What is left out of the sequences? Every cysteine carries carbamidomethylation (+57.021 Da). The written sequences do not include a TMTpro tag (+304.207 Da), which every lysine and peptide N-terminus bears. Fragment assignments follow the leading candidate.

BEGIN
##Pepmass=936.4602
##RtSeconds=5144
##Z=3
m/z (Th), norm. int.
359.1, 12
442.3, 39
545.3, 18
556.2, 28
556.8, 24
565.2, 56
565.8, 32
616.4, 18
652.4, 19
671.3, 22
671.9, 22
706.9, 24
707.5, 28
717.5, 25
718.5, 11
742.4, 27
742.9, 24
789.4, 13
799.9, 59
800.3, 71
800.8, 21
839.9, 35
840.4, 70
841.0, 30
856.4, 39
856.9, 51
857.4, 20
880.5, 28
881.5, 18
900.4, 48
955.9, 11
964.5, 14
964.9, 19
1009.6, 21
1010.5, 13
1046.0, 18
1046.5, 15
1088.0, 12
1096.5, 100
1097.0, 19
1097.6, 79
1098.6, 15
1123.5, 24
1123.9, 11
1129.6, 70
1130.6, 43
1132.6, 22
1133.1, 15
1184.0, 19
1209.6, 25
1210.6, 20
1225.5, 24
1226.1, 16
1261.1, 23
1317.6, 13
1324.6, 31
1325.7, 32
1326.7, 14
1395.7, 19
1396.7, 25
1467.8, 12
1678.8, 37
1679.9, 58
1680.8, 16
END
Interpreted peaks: 545.3 y4, 616.4 y5, 717.5 y6, 880.5 y7, 1009.6 y8, 1096.5 y9, 1209.6 y10, 1324.6 y11, 1395.7 y12, 1678.8 y15, 840.4 y15(2+), 1184.0 y21(2+), 442.3 b1, 652.4 b3, 1129.6 b7, 565.2 b7(2+), 671.3 b9(2+), 706.9 b10(2+), 742.4 b11(2+), 800.3 b12(2+), 856.9 b13(2+), 900.4 b14(2+), 964.9 b15(2+), 1046.0 b16(2+), 1225.5 b19(2+), 1261.1 b20(2+), 1317.6 b21(2+), 359.1 y3 or y6(2+), 718.5 y6 13C, 881.5 y7 13C, 1010.5 y8 13C, 1130.6 b7 13C, 1210.6 y10 13C, 1325.7 y11 13C
Top candidate: HPLCTSEPDAADISEYTAWALR (confident)
Mods: only the fixed ones
Chemical formula: C117[13C]7H188N30[15N]2O40S
Calculated mass: 2806.3557 Da
Cleavages seen: 16 of 21
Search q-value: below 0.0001
Order not shown by the fragments: P2-L3, C4-E7, P8-D9

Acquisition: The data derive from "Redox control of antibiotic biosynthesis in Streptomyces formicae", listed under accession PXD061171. Sampled organism(s): Streptomyces formicae. Experimental condition: material: whole-cell biomass; medium: SFM agar; time: 5 days growth. Enzyme used for proteolysis: trypsin. Acquisition: CID on Orbitrap Eclipse. MS2 resolution: low (0.5 m/z tolerance).